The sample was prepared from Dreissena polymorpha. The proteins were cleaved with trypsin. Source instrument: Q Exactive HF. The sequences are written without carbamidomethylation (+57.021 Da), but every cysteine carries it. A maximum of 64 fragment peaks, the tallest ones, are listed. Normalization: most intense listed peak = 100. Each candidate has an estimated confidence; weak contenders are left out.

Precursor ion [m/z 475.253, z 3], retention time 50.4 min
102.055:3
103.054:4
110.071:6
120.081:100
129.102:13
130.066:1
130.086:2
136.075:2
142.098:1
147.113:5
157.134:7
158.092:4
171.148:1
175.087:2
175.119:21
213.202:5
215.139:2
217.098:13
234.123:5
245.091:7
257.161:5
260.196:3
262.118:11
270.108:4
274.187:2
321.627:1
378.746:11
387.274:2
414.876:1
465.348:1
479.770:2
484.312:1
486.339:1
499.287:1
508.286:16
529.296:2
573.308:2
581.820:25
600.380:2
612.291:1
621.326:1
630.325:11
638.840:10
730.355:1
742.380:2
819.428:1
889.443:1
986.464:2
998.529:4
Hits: {"FNFGSDRNVIVR": 0.99}
PTMs: none
Elemental formula: C63H98N20O18
Calculated mass: 1422.7368 Da
Explained intensity: 72%
Species: Dreissena polymorpha
Neutral mass: 1422.737 Da
Order taken from the database: S5-D6
Fragment annotation:
y1	175.119
y2	274.187
y3	387.274
y4	486.339
y5	600.380
y6^2+	378.746
y8^2+	479.770
y9^2+	508.286
y10^2+	581.820
y11^2+	638.840
b2	262.118
y1-NH3	158.092
y2-NH3	257.161
y9-NH3	998.529
y10-NH3^2+	573.308
y11-NH3^2+	630.325
b2-NH3	245.091
a2	234.123
immonium F	120.081